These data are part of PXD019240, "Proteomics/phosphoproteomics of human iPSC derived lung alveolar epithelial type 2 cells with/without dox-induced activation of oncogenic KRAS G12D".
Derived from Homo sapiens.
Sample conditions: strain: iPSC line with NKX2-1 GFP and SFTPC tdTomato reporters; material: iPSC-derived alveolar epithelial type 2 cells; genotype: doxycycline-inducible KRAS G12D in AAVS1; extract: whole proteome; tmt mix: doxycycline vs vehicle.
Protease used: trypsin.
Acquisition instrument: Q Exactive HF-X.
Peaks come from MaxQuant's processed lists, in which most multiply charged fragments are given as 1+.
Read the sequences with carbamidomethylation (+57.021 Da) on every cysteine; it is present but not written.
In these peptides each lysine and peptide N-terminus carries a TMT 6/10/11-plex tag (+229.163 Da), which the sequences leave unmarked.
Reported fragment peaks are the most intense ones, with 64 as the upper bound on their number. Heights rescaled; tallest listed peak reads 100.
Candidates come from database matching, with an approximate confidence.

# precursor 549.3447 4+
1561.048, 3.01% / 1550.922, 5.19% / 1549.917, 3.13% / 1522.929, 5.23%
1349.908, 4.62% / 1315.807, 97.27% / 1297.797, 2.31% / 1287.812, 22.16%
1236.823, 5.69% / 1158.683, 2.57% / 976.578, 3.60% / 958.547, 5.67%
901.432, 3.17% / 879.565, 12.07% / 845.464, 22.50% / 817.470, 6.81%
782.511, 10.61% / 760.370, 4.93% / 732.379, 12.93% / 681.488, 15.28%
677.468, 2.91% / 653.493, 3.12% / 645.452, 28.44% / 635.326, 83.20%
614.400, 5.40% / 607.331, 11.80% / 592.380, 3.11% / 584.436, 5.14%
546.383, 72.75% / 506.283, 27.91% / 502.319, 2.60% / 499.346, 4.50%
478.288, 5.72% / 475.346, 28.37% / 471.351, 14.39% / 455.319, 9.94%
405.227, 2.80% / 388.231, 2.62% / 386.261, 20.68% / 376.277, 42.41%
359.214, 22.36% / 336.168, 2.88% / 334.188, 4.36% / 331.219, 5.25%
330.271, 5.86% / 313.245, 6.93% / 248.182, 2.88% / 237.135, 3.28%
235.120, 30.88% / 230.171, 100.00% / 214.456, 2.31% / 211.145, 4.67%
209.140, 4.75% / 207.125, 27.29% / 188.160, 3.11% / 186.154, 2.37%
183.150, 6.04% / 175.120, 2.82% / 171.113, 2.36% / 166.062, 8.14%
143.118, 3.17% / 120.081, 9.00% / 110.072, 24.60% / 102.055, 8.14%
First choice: EFEPLLKPHVAVK (prob. 0.99)
Modifications: only the fixed ones
Calculated monoisotopic mass: 2193.3494 Da
Mass error: +0.1 ppm
Intensity explained: 89%
Bonds covered: 12 of 12
Species: Homo sapiens
Order not shown by the fragments: none
Identified fragments: 102.055: immonium E | 110.072: immonium H | 120.081: immonium F | 143.118: int VA-CO | 171.113: int VA | 183.150: int PL-CO | 207.125: int PH-CO | 209.140: int HV-CO | 211.145: int PL | 230.171: tag ion | 235.120: int PH | 237.135: int HV | 331.219: a1 | 334.188: int PHV | 359.214: b1 | 376.277: y1 | 405.227: int PHVA | 455.319: int KP | 471.351: int LK | 475.346: y2 | 478.288: a2 | 506.283: b2 | 546.383: y3 | 584.436: int LLK | 592.380: int KPH | 607.331: a3 | 635.326: b3 | 645.452: y4 | 681.488: int PLLK | 732.379: b4 | 782.511: y5 | 817.470: a5 | 845.464: b5 | 879.565: y6 | 958.547: b6 | 1236.823: y7 | 1287.812: a7 | 1297.797: b7-H2O | 1315.807: b7 | 1349.908: y8 | 1549.917: b9 | 1550.922: b9 iso1